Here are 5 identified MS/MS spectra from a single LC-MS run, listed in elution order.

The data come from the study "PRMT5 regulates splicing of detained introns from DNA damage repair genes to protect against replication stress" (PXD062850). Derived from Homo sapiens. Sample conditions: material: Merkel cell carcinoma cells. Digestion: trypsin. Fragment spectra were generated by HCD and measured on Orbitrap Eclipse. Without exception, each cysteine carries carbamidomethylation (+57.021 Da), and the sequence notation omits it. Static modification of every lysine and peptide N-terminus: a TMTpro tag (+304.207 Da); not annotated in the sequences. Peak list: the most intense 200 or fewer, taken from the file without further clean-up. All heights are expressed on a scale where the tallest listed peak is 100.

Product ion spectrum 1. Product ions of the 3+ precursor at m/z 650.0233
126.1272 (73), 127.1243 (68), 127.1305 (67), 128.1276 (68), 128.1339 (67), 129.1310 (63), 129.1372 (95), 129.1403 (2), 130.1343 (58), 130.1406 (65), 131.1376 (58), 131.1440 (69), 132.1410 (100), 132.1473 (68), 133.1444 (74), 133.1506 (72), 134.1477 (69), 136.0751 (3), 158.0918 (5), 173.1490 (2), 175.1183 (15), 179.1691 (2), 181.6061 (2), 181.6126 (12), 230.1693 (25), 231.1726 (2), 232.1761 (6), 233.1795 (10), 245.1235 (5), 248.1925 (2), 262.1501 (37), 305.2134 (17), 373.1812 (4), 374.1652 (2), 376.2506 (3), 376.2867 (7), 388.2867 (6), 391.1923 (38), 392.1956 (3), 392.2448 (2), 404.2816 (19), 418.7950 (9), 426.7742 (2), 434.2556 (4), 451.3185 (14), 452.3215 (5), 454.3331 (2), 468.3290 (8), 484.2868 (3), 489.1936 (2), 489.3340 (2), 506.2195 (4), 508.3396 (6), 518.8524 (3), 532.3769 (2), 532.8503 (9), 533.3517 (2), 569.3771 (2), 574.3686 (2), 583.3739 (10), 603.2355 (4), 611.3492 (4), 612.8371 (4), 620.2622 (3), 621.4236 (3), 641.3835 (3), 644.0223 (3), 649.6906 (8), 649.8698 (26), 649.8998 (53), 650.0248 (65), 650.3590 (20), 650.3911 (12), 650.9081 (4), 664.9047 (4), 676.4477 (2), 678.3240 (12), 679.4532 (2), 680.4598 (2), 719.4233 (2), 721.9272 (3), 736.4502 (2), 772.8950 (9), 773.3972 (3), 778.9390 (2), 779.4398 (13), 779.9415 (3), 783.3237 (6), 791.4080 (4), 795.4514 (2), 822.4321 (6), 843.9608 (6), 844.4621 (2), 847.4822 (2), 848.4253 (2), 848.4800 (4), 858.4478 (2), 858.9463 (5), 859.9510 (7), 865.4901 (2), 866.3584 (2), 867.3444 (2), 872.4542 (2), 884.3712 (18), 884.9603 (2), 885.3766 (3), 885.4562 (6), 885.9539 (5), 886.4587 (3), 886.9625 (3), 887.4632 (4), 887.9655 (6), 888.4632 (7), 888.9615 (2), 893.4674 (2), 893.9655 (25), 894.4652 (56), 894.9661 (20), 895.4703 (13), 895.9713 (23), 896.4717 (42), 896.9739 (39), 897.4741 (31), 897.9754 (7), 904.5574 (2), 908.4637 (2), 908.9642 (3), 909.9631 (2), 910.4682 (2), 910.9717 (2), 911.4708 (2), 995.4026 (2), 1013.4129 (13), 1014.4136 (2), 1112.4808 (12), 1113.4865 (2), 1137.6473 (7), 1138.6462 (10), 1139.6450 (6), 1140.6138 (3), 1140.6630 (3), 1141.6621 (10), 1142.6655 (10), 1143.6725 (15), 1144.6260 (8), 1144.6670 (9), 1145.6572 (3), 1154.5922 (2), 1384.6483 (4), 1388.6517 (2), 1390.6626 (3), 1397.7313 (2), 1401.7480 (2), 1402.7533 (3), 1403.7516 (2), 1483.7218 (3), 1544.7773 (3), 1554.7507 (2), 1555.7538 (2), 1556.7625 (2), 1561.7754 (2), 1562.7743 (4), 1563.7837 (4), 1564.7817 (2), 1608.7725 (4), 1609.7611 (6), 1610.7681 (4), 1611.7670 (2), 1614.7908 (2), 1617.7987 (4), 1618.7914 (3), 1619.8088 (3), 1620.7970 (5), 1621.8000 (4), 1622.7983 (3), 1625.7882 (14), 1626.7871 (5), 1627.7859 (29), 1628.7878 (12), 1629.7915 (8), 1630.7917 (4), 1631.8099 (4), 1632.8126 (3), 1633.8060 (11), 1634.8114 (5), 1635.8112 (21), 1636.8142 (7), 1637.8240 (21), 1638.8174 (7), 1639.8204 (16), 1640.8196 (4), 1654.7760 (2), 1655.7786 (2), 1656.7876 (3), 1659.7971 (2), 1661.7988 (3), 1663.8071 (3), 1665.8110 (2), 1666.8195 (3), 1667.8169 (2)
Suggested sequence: VKVETYNDESR (99%)
Precursor mass error: -4.0 ppm
Taxon: Homo sapiens
Peak annotations: 132.1410 (reporter), 129.1372 (reporter), 133.1444 (reporter), 126.1272 (reporter), 133.1506 (reporter), 131.1440 (reporter), 134.1477 (reporter), 127.1243 (reporter), 132.1473 (reporter), 128.1276 (reporter), 128.1339 (reporter), 127.1305 (reporter), 130.1406 (reporter), 650.0248 (precursor+++), 129.1310 (reporter), 130.1343 (reporter), 131.1376 (reporter), 391.1923 (y3), 262.1501 (y2), 650.3590 (precursor+++ 13C), 404.2816 (b1), 884.3712 (y7), 305.2134 (intact tag), 175.1183 (y1), 1013.4129 (y8), 779.4398 (b8++), 1112.4808 (y9), 583.3739 (b5++), 532.8503 (b4++), 772.8950 (y10++), 418.7950 (b2++), 468.3290 (b3++), 376.2867 (a1), 783.3237 (y6), 843.9608 (b9++), 158.0918 (y1-NH3), 245.1235 (y2-NH3), 664.9047 (b6++), 603.2355 (y5-NH3), 373.1812 (y3-H2O), 506.2195 (y4), 773.3972 (y10++ 13C), 136.0751 (immonium Y), 620.2622 (y5), 721.9272 (b7++), 644.0223 (precursor-H2O+++), 779.9415 (b8++ 13C), 885.3766 (y7 13C), 392.1956 (y3 13C), 1544.7773 (y10), 574.3686 (b5-H2O++), 995.4026 (y8-H2O), 1014.4136 (y8 13C), 489.1936 (y4-NH3), 374.1652 (y3-NH3), 866.3584 (y7-H2O), 533.3517 (b4++ 13C), 867.3444 (y7-NH3), 1113.4865 (y9 13C), 844.4621 (b9++ 13C), 129.1403 (reporter)

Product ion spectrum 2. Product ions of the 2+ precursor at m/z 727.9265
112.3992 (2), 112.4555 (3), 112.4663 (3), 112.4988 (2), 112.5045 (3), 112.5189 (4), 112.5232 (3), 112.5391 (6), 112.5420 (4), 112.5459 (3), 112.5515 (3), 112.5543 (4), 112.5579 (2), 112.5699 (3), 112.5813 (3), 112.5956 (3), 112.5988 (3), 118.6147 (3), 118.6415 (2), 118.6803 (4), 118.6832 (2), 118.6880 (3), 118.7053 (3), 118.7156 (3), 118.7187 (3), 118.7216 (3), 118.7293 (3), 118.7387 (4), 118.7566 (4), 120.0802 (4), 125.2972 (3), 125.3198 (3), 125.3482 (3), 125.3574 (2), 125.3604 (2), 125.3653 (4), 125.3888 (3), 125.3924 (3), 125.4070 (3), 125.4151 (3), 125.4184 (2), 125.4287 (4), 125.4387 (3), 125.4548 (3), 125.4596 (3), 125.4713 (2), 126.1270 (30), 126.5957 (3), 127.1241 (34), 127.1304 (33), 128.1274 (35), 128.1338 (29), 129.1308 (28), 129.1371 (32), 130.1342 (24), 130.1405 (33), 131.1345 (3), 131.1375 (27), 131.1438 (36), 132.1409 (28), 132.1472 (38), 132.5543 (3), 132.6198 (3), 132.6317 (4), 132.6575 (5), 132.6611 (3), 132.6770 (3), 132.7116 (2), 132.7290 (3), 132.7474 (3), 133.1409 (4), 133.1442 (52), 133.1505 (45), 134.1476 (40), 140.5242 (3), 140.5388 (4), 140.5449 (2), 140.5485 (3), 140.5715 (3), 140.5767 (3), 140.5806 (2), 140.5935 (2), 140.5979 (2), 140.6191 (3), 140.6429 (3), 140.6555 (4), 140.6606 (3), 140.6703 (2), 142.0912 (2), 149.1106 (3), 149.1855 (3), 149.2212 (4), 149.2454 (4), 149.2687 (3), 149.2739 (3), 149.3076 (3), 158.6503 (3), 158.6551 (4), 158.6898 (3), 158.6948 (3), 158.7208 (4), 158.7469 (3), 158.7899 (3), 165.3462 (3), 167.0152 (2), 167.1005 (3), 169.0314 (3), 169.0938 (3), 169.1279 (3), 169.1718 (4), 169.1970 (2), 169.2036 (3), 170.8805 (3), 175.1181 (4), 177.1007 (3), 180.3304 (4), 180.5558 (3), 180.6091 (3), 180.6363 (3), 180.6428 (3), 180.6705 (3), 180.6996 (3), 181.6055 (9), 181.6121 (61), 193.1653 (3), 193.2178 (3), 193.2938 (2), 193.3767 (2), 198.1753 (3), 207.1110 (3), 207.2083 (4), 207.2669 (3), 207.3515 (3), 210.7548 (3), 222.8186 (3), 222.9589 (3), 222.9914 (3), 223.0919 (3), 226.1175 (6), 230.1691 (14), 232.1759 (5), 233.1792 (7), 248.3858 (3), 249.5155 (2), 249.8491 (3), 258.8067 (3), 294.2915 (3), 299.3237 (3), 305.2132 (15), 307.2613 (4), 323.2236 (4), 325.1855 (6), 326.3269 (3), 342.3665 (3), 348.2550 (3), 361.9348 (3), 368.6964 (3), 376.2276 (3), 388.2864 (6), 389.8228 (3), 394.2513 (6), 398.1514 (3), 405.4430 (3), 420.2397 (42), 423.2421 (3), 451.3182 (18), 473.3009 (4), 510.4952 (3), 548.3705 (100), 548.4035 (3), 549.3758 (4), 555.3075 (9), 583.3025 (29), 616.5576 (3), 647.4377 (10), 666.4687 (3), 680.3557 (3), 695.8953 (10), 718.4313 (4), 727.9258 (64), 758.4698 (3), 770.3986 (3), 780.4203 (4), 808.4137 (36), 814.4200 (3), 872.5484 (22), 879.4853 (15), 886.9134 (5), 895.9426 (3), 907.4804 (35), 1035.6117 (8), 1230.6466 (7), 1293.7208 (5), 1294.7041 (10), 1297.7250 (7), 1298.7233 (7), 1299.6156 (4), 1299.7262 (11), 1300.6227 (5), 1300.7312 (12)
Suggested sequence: DYPQVPK (99%)
Precursor mass error: -2.9 ppm
Taxon: Homo sapiens
Peak annotations: 548.3705 (y2), 727.9258 (precursor++), 133.1442 (reporter), 133.1505 (reporter), 420.2397 (b1), 134.1476 (reporter), 132.1472 (reporter), 131.1438 (reporter), 808.4137 (b4), 907.4804 (b5), 128.1274 (reporter), 127.1241 (reporter), 130.1405 (reporter), 127.1304 (reporter), 129.1371 (reporter), 126.1270 (reporter), 583.3025 (b2), 128.1338 (reporter), 132.1409 (reporter), 129.1308 (reporter), 131.1375 (reporter), 130.1342 (reporter), 872.5484 (y5), 451.3182 (y1), 305.2132 (intact tag), 879.4853 (a5), 647.4377 (y3), 555.3075 (a2), 1035.6117 (y6), 226.1175 (int PQ), 325.1855 (int PQV), 780.4203 (a4), 549.3758 (y2 13C), 133.1409 (reporter), 680.3557 (b3), 758.4698 (y4-NH3), 131.1345 (reporter)

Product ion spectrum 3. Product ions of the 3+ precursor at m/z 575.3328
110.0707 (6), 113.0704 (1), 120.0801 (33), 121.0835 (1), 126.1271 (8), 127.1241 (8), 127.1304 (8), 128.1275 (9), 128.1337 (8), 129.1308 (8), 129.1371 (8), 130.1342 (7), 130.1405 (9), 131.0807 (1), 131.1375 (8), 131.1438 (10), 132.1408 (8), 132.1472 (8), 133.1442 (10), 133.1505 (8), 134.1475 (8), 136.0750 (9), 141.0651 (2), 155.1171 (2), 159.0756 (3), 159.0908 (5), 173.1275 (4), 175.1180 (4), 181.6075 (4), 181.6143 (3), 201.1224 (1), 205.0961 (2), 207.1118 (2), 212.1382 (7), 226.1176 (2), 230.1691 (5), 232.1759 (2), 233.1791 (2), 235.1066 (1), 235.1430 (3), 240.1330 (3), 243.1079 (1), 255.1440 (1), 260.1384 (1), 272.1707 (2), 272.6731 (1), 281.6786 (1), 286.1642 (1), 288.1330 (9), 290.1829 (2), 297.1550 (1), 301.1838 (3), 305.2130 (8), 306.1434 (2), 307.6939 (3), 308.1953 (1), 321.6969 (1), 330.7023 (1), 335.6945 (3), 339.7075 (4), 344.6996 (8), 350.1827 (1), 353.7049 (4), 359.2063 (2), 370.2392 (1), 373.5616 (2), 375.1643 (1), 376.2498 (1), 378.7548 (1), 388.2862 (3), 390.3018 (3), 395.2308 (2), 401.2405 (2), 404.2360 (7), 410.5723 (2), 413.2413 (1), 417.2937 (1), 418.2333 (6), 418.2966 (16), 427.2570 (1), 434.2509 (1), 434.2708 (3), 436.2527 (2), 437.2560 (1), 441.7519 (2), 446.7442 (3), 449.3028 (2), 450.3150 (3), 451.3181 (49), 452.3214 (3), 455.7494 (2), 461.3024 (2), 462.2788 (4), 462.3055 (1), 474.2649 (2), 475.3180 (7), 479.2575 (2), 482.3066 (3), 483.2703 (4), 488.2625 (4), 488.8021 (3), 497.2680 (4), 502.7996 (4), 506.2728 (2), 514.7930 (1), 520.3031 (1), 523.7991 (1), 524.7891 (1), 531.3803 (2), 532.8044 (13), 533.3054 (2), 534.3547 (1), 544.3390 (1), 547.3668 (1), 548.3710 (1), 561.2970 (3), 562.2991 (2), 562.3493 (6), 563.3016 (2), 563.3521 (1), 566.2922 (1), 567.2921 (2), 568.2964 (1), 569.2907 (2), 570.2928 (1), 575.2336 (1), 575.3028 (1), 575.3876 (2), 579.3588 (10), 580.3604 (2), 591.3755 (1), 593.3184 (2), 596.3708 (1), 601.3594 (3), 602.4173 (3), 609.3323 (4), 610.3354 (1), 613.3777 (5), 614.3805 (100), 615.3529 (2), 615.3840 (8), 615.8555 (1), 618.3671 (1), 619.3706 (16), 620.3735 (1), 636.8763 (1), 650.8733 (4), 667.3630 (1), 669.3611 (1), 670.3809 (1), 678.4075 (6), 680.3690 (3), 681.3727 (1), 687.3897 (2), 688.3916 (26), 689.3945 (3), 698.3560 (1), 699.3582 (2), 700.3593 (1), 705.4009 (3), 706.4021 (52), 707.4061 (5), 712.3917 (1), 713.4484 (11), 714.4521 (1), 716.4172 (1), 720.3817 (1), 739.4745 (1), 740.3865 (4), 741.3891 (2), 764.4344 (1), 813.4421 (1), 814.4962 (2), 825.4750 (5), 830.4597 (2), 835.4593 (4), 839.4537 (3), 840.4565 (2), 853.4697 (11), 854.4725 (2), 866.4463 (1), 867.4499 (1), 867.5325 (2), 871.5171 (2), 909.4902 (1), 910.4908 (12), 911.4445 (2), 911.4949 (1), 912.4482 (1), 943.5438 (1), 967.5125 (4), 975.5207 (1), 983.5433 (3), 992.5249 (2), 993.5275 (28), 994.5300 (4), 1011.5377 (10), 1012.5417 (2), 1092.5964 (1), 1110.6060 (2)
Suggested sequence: IGSGSFGTVYK (99%)
Precursor mass error: -2.1 ppm
Peak annotations: 614.3805 (y2), 706.4021 (b5), 451.3181 (y1), 120.0801 (immonium F), 993.5275 (b8-H2O), 688.3916 (b5-H2O), 418.2966 (b1), 619.3706 (b4), 910.4908 (b7), 713.4484 (y3), 853.4697 (b6), 1011.5377 (b8), 131.1438 (reporter), 133.1442 (reporter), 288.1330 (int FGT-H2O), 128.1275 (reporter), 136.0750 (immonium Y), 130.1405 (reporter), 615.3840 (y2 13C), 132.1472 (reporter), 129.1371 (reporter), 133.1505 (reporter), 134.1475 (reporter), 305.2130 (intact tag), 127.1241 (reporter), 127.1304 (reporter), 126.1271 (reporter), 132.1408 (reporter), 128.1337 (reporter), 129.1308 (reporter), 131.1375 (reporter), 130.1342 (reporter), 475.3180 (b2), 678.4075 (a5), 562.3493 (b3), 707.4061 (b5 13C), 825.4750 (a6), 994.5300 (b8-H2O 13C), 173.1275 (int TV-CO), 835.4593 (b6-H2O), 601.3594 (b4-H2O), 390.3018 (a1), 307.6939 (y2++), 159.0756 (int GT), 452.3214 (y1 13C), 983.5433 (a8), 689.3945 (b5-H2O 13C), 871.5171 (y5), 814.4962 (y4), 306.1434 (int FGT), 205.0961 (int FG), 207.1118 (int SF-CO), 141.0651 (int GT-H2O), 1110.6060 (b9), 854.4725 (b6 13C), 1012.5417 (b8 13C), 235.1066 (int SF), 121.0835 (immonium F 13C), 427.2570 (y5-H2O++), 620.3735 (b4 13C), 131.0807 (int GT-CO), 201.1224 (int TV), 534.3547 (a3), 563.3521 (b3 13C), 308.1953 (y2++ 13C), 1092.5964 (b9-H2O), 911.4949 (b7 13C), 596.3708 (y2-H2O), 544.3390 (b3-H2O), 714.4521 (y3 13C), 591.3755 (a4)

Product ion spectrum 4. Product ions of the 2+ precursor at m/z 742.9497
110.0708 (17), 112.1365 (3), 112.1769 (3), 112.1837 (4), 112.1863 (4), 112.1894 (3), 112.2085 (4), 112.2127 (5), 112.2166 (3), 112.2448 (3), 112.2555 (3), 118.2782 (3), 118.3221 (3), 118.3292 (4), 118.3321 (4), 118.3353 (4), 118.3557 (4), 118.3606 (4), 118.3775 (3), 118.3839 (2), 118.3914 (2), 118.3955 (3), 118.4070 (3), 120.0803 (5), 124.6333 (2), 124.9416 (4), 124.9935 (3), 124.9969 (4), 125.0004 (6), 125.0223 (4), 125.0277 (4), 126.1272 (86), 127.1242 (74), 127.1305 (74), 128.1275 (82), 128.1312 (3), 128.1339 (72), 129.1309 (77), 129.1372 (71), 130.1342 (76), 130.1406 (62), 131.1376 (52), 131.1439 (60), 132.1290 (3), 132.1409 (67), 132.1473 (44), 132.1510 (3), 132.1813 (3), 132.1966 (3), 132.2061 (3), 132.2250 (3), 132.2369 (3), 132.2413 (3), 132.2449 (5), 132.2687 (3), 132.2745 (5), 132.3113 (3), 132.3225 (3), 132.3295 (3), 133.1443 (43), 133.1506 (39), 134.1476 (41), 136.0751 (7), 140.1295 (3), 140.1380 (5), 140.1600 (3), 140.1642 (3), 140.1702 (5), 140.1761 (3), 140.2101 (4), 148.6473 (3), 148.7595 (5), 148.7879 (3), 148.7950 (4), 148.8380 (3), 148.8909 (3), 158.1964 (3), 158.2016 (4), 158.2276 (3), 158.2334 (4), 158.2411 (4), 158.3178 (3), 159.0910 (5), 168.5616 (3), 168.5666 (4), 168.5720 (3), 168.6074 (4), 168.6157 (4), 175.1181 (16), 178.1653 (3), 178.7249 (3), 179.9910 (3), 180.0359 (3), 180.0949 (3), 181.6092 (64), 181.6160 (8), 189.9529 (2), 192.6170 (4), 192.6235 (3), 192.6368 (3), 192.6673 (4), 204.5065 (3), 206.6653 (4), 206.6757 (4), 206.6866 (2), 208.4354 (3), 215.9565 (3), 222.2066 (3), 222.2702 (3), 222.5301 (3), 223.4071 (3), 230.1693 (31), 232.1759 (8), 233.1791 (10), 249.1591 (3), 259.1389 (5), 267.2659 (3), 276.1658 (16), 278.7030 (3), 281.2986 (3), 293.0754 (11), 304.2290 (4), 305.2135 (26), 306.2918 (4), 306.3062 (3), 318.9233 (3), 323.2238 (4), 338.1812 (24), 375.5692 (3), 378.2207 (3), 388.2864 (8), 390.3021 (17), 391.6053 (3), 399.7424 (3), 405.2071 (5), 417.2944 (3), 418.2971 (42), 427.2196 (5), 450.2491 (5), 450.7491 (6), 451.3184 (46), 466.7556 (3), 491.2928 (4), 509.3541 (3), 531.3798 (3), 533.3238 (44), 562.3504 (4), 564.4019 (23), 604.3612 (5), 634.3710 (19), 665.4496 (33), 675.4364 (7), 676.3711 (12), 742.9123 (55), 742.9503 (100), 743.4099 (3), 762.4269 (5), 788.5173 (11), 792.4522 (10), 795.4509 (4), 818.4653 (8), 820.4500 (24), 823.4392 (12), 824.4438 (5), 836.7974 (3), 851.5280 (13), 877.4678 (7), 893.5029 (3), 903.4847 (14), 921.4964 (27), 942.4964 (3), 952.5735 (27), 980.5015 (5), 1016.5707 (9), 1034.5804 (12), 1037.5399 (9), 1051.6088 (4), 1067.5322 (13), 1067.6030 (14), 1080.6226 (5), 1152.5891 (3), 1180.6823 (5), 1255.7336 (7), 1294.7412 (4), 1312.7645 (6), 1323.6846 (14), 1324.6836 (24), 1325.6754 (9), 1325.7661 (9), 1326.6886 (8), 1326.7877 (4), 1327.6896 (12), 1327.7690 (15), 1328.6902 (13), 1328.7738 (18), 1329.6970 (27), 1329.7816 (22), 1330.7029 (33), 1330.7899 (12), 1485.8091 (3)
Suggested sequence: LDTWTLK (99%)
Precursor mass error: -3.2 ppm
Taxon: Homo sapiens
Peak annotations: 742.9503 (precursor++), 126.1272 (reporter), 128.1275 (reporter), 129.1309 (reporter), 130.1342 (reporter), 127.1242 (reporter), 127.1305 (reporter), 128.1339 (reporter), 129.1372 (reporter), 132.1409 (reporter), 130.1406 (reporter), 131.1439 (reporter), 131.1376 (reporter), 451.3184 (y1), 132.1473 (reporter), 533.3238 (b2), 133.1443 (reporter), 418.2971 (b1), 134.1476 (reporter), 133.1506 (reporter), 665.4496 (y3), 921.4964 (b5), 952.5735 (y5), 305.2135 (intact tag), 820.4500 (b4), 564.4019 (y2), 634.3710 (b3), 390.3021 (a1), 1067.6030 (y6), 903.4847 (b5-H2O), 851.5280 (y4), 1034.5804 (b6), 792.4522 (a4), 1016.5707 (b6-H2O), 159.0910 (immonium W), 893.5029 (a5), 132.1510 (reporter), 128.1312 (reporter)

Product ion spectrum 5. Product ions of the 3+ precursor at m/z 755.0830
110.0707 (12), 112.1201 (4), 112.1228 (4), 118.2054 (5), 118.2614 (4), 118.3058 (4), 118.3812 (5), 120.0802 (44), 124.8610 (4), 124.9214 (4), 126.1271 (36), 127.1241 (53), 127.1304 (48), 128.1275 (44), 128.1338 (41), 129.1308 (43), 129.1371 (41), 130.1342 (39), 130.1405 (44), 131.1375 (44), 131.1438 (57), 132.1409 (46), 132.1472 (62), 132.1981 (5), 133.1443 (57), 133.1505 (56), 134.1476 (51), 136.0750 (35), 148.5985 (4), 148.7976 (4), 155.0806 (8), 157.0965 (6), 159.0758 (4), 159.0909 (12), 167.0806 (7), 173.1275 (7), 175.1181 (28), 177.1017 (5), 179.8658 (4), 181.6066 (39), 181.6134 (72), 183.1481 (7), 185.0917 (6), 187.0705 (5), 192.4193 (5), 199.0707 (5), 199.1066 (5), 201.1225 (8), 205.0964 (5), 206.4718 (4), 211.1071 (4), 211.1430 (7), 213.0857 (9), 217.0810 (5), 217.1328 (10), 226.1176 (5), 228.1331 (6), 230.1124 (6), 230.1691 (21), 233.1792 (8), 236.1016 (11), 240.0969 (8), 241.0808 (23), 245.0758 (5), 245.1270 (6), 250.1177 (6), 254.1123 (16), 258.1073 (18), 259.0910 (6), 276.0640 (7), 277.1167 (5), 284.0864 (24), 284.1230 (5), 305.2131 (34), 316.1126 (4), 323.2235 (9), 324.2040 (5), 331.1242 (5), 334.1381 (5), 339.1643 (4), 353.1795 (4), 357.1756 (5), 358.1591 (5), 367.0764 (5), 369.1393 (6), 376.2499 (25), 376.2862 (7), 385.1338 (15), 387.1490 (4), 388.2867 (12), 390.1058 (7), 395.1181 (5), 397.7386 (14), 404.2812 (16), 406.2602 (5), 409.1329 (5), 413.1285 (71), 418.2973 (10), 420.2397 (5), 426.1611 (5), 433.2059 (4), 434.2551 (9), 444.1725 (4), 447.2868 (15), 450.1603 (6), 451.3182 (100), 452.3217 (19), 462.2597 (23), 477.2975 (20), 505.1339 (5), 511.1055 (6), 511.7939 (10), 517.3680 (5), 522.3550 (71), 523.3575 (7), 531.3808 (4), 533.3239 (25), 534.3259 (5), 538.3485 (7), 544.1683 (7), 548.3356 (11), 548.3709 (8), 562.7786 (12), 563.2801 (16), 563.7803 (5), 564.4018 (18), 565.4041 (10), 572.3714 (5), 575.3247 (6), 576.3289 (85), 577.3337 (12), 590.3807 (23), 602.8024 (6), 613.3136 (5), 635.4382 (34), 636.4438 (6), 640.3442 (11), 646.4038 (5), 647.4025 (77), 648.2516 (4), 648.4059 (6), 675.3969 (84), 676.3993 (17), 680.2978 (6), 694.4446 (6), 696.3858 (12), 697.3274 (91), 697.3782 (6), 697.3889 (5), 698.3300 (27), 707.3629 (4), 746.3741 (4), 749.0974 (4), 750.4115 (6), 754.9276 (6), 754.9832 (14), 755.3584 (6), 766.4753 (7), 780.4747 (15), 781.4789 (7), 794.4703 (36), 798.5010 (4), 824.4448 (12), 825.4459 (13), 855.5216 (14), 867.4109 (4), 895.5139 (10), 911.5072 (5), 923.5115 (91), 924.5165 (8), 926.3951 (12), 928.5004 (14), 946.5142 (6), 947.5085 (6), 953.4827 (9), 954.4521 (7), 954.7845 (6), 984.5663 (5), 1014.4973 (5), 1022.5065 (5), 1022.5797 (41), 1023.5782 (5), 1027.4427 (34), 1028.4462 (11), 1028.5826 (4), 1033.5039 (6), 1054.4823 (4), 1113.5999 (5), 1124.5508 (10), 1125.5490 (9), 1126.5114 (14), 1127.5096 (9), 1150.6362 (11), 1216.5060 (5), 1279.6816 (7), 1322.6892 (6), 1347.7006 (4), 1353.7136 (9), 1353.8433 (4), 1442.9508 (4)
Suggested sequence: ATIGFEVQEEGYLAK (99%)
Precursor mass error: -5.4 ppm
Taxon: Homo sapiens
Peak annotations: 451.3182 (y1), 923.5115 (b6), 647.4025 (b4), 522.3550 (y2), 132.1472 (reporter), 131.1438 (reporter), 133.1443 (reporter), 133.1505 (reporter), 127.1241 (reporter), 134.1476 (reporter), 127.1304 (reporter), 132.1409 (reporter), 130.1405 (reporter), 128.1275 (reporter), 120.0802 (immonium F), 131.1375 (reporter), 129.1308 (reporter), 128.1338 (reporter), 129.1371 (reporter), 1022.5797 (b7), 130.1342 (reporter), 126.1271 (reporter), 794.4703 (b5), 136.0750 (immonium Y), 635.4382 (y3), 305.2131 (intact tag), 376.2499 (b1), 590.3807 (b3), 477.2975 (b2), 452.3217 (y1 13C), 855.5216 (y5), 1150.6362 (b8), 895.5139 (a6), 924.5165 (b6 13C), 766.4753 (a5), 523.3575 (y2 13C), 1279.6816 (b9), 369.1393 (int QEE-H2O), 648.4059 (b4 13C), 636.4438 (y3 13C), 334.1381 (int GFE), 1023.5782 (b7 13C), 357.1756 (int EVQ), 984.5663 (y6), 572.3714 (b3-H2O), 1113.5999 (y7), 316.1126 (int EEG), 798.5010 (y4), 444.1725 (int QEEG), 339.1643 (int EVQ-H2O), 387.1490 (int QEE), 433.2059 (int GFEV)
Looks chimeric with: VEYQENGPLFSELK [z=3] - 533.3239 (b2), 564.4018 (y2), 696.3858 (b3), 780.4747 (y4), 824.4448 (b4), 953.4827 (b5), 1124.5508 (b7)